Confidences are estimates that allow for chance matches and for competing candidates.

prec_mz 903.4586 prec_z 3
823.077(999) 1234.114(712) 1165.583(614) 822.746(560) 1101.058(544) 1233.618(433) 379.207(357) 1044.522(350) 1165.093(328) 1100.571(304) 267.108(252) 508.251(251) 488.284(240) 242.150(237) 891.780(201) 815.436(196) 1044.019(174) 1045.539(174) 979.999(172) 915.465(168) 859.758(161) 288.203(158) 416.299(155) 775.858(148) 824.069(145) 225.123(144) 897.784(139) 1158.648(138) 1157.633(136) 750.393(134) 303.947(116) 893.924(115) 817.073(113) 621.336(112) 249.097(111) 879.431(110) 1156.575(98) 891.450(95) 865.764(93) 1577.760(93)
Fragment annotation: 225.123: b2-NH3, 242.150: b2, 249.097: internal HE-H2O, 267.108: internal HE, 288.203: y2, 379.207: b3, 416.299: y3, 508.251: b4, 621.336: b5, 750.393: b6, 775.858: b13^2, 815.436: y14^2, 823.077: y21^3, 865.764: y22^3, 879.431: b7, 897.784: precursor-NH3^3, 915.465: y16^2, 979.999: y17^2, 1044.522: y18^2, 1101.058: y19^2, 1156.575: y20-H2O^2, 1158.648: y10, 1165.583: y20^2, 1234.114: y21^2
Candidate sequences:
* IQHELEEAEERADIAESQVN(deam)KLR, 0.70
* IQHELEEAEERADIAESQ(deam)VNKLR, 0.10
* LQHELEEAEERADIAESQ(deam)VNKLR, 0.10
Observed mass: 2707.354 Da

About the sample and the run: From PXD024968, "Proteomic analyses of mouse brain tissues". The sample was prepared from Mus musculus. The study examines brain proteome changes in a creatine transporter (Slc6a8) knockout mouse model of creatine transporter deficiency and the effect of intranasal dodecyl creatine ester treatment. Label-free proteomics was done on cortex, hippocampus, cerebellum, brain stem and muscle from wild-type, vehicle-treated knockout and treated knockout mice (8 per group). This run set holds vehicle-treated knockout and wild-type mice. Protease used: trypsin. Instrument: Q Exactive HF; fragmentation: HCD.